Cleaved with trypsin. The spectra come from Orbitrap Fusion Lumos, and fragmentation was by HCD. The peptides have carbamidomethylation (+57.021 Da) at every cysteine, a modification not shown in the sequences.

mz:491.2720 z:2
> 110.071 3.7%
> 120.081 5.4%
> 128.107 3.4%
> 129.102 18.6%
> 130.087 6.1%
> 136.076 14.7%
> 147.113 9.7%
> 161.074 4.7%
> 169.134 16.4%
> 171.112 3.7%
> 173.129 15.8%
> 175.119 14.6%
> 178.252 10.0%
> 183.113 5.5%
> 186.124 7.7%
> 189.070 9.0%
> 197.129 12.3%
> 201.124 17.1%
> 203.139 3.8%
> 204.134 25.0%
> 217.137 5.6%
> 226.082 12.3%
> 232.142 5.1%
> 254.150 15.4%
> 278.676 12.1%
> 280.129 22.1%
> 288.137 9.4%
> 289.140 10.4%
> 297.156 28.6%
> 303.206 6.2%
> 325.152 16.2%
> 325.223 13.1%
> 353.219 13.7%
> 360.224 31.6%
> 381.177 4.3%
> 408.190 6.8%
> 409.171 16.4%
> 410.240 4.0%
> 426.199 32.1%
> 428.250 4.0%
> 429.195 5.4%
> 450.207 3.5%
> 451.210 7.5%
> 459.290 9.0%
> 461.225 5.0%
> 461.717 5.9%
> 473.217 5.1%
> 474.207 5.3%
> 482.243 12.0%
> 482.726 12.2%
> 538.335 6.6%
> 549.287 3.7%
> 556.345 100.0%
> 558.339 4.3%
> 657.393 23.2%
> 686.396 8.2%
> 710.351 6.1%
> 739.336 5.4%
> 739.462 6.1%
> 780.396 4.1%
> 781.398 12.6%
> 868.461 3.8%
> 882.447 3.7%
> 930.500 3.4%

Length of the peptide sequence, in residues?
Number of residues: 10.

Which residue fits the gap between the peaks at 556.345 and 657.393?
The interval measures 101.048 and matches threonine (T), residue mass 101.048.

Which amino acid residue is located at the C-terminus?
K (lysine).

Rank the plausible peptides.
(pyro)-QNVTPVGVGK
Probability correct: 99%

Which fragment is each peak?
y1 at 147.113 | y2 at 204.134 | y3 at 303.206 | y4 at 360.224 | y5 at 459.290 | y6 at 556.345 | y6^2 at 278.676 | y7 at 657.393 | b2 at 226.082 | b3 at 325.152 | b4 at 426.199 | y1-18 at 129.102 | y1-17 at 130.087 | y2-18 at 186.124 | b4-18 at 408.190 | b4-17 at 409.171 | a3 at 297.156 | PV-28 internal at 169.134 | VT-28 internal at 173.129 | VT-18 internal at 183.113 | PV internal at 197.129 | VT internal at 201.124 | PVG internal at 254.150 | PVGV internal at 353.219 | PVGVG internal at 410.240